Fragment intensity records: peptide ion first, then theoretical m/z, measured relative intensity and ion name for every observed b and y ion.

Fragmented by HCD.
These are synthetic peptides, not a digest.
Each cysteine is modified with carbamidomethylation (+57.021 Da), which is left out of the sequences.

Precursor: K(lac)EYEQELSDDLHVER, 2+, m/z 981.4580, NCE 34
175.119	76	y1
304.162	50	y2
330.166	95	b2
403.230	35	y3
493.229	65	b3
540.289	46	y4
622.272	11	b4
653.373	100	y5
768.400	43	y6
879.373	16	b6
883.427	14	y7
970.459	74	y8
1083.543	70	y9
1212.585	48	y10
1340.644	39	y11
1469.687	20	y12
1632.750	28	y13

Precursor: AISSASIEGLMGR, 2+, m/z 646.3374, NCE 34
175.119	21	y1
185.128	32	b2
232.140	9	y2
272.160	8	b3
363.181	9	y3
476.265	5	y4
517.262	3	b6
533.286	44	y5
662.329	48	y6
775.413	39	y7
862.445	71	y8
933.482	26	y9
1020.514	30	y10
1107.546	100	y11

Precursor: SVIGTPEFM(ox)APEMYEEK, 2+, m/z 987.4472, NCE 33
147.113	30	y1
187.108	63	b2
276.155	23	y2
300.192	17	b3
357.213	46	b4
405.198	11	y3
458.261	10	b5
568.261	35	y4
684.356	5	b7
699.302	17	y5
758.820	26	y12++
925.397	100	y7
996.434	56	y8
1143.470	16	y9
1290.538	24	y10
1419.581	9	y11
1516.633	56	y12
1674.703	4	y14

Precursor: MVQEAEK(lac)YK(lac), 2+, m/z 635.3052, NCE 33
219.134	3	y1
231.116	52	b2
359.175	29	b3
391.700	4	y5++
488.217	5	b4
711.356	42	y4
782.393	96	y5
911.436	92	y6
1039.494	100	y7
1138.563	30	y8

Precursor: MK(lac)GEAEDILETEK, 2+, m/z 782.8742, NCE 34
147.113	28	y1
276.155	9	y2
332.164	42	b2
377.203	31	y3
389.185	25	b3
506.246	30	y4
518.228	3	b4
530.255	3	b9++
619.330	25	y5
717.354	7	y12++
732.414	13	y6
833.335	6	b7
847.441	15	y7
976.483	19	y8
1047.520	28	y9
1059.503	12	b9
1176.563	9	y10
1233.584	100	y11
1433.701	8	y12

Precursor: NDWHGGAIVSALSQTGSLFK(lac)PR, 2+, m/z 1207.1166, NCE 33
175.119	17	y1
230.077	12	b2
272.172	44	y2
416.156	37	b3
472.288	31	y3
553.215	36	b4
610.237	24	b5
619.356	13	y4
667.258	28	b6
732.440	11	y5
738.295	82	b7
851.379	54	b8
876.494	22	y7
950.448	28	b9
977.541	25	y8
999.542	32	y19++
1092.582	19	y20++
1105.600	23	y9
1108.517	13	b11
1192.632	58	y10
1305.716	41	y11
1376.753	39	y12
1463.785	100	y13
1562.854	77	y14
1675.938	35	y15
1746.975	8	y16
1803.996	18	y17
1861.018	68	y18

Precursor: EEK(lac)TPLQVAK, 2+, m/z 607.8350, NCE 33
147.113	42	y1
218.150	20	y2
259.092	4	b2
317.218	15	y3
445.277	10	y4
459.209	12	b3
558.361	6	y5
655.414	100	y6
756.461	47	y7
956.578	13	y8
1068.557	4	b9